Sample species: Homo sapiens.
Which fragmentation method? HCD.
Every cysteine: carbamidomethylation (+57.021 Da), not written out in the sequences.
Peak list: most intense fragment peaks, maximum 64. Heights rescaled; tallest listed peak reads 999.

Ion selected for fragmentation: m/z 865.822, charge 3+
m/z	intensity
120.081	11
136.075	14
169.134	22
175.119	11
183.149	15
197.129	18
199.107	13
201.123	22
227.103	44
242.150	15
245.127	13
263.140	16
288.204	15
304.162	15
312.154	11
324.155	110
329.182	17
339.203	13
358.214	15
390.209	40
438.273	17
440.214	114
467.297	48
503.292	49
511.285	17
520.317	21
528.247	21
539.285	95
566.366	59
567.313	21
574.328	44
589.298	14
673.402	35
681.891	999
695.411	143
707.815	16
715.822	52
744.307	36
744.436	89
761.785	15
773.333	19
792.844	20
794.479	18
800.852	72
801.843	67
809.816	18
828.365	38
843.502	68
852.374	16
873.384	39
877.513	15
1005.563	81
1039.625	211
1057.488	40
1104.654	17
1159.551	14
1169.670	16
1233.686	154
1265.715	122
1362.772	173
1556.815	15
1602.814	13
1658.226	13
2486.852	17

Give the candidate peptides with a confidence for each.
[Gln->pyro-Glu]-QSLQVKPLQVEPPEPVVAVALGASR
Confidence: 99%
Runners-up: none

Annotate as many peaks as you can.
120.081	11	none
136.075	14	none
169.134	22	internal PV-CO
175.119	11	y1
183.149	15	none
197.129	18	internal PV
199.107	13	internal EP-CO
201.123	22	internal SL
227.103	44	internal EP
242.150	15	internal LQ
245.127	13	y2-NH3
263.140	16	none
288.204	15	none
304.162	15	none
312.154	11	b3
324.155	110	internal EPP
329.182	17	internal SLQ
339.203	13	internal PLQ
358.214	15	none
390.209	40	y4
438.273	17	internal PLQV
440.214	114	b4
467.297	48	internal KPLQ
503.292	49	y5
511.285	17	a5
520.317	21	y11(2+)
528.247	21	none
539.285	95	b5
566.366	59	none
567.313	21	internal PLQVE
574.328	44	y6
589.298	14	none
673.402	35	y7
681.891	999	y14(2+)
695.411	143	none
707.815	16	none
715.822	52	none
744.307	36	none
744.436	89	y8
761.785	15	none
773.333	19	none
792.844	20	none
794.479	18	none
800.852	72	none
801.843	67	none
809.816	18	none
828.365	38	none
843.502	68	y9
852.374	16	none
873.384	39	none
877.513	15	b8
1005.563	81	b9
1039.625	211	y11
1057.488	40	none
1104.654	17	b10
1159.551	14	none
1169.670	16	none
1233.686	154	b11
1265.715	122	y13
1362.772	173	y14
1556.815	15	b14
1602.814	13	none
1658.226	13	none
2486.852	17	none

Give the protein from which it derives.
Mucosal addressin cell adhesion molecule 1 (MADCAM1, Q13477), residues 19 to 43.

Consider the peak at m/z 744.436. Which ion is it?
m/z 744.436 is y8: the last 8 residues (AVALGASR), charge 1+.